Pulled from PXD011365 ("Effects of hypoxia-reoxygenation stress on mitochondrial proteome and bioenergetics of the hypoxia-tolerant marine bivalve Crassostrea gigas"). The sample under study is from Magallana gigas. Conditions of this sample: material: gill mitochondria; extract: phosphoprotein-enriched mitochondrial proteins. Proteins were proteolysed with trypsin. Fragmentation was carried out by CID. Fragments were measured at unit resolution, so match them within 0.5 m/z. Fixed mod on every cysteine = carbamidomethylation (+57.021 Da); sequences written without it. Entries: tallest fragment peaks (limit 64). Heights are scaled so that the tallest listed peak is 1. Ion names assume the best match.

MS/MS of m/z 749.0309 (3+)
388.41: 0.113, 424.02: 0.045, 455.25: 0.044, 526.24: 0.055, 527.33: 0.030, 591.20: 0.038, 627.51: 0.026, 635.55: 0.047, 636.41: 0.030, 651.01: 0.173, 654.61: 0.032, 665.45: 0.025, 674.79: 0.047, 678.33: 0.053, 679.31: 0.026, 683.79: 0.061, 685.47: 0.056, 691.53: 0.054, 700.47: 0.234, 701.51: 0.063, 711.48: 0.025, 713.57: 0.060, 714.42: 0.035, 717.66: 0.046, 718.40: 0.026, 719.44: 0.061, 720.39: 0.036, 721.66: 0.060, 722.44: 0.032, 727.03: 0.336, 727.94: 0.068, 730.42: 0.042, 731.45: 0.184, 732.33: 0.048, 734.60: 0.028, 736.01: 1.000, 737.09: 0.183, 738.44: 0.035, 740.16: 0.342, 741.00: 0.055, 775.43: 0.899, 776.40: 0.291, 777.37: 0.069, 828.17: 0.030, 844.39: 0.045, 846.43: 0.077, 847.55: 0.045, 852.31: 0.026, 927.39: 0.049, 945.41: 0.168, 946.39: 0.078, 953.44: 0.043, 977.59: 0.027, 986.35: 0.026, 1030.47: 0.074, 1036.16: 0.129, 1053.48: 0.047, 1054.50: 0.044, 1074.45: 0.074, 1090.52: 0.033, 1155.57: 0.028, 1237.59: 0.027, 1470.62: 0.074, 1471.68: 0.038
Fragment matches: {"678.33": "y6", "775.43": "y7", "388.41": "y7++", "846.43": "y8", "1090.52": "y10", "651.01": "y12++", "731.45": "b6", "844.39": "b7", "945.41": "b8", "1155.57": "b10", "700.47": "b12++", "1470.62": "b13", "736.01": "b13++", "1036.16": "b19++", "927.39": "b8-H2O", "727.03": "b13-H2O++", "679.31": "y6 13C", "732.33": "b6 13C", "776.40": "y7 13C", "847.55": "y8 13C", "946.39": "b8 13C", "1471.68": "b13 13C"}
Candidates, best first:
  ETAHEYLTPIDEAPSGM[Oxidation]LVR - almost certain, 99%
Monoisotopic mass: 2244.0732 Da | Mass error: -1.1 ppm | Matched intensity: 64% | Bonds covered: 8 of 19 | Measured neutral mass: 2244.071 Da | Order not fixed by the main ion series: E1-Y6, P9-I10, D11-E12, S15-V19